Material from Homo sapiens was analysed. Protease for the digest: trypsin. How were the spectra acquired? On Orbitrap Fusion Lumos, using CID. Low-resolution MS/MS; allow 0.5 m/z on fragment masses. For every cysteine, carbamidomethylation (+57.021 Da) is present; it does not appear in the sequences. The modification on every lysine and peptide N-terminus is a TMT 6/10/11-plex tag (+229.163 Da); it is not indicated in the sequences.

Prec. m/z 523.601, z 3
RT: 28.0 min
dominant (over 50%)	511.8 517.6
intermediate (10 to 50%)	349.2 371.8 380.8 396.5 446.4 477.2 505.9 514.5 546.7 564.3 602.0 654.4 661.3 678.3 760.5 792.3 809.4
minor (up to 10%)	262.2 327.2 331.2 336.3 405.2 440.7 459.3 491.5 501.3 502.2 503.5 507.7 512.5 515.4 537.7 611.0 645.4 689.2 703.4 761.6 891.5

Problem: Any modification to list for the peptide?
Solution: No, none.

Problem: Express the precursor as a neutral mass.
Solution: That works out to 1567.781 Da: (m/z − 1.00728) × 3.

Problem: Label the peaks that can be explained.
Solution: 262.2 (y(2)), 349.2 (y(3)), 477.2 (y(4)), 564.3 (y(5)), 678.3 (y(6)), 809.4 (y(7)), 405.2 (y(7)++), 440.7 (y(8)++), 491.5 (y(9)++), 501.3 (b(3)), 760.5 (b(6)), 380.8 (b(6)++), 891.5 (b(7)), 446.4 (b(7)++), 503.5 (b(8)++), 546.7 (b(9)++), 654.4 (b(11)++), 459.3 (y(4)-H2O), 661.3 (y(6)-NH3), 792.3 (y(7)-NH3), 371.8 (b(6)-H2O++), 602.0 (b(10)-H2O++), 645.4 (b(11)-H2O++), 517.6 (parent-H2O+++), 761.6 (b(6) isotope)

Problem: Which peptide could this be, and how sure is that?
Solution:
  TVASTAMNSQSSR (very high)

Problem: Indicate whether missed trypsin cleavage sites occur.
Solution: None present.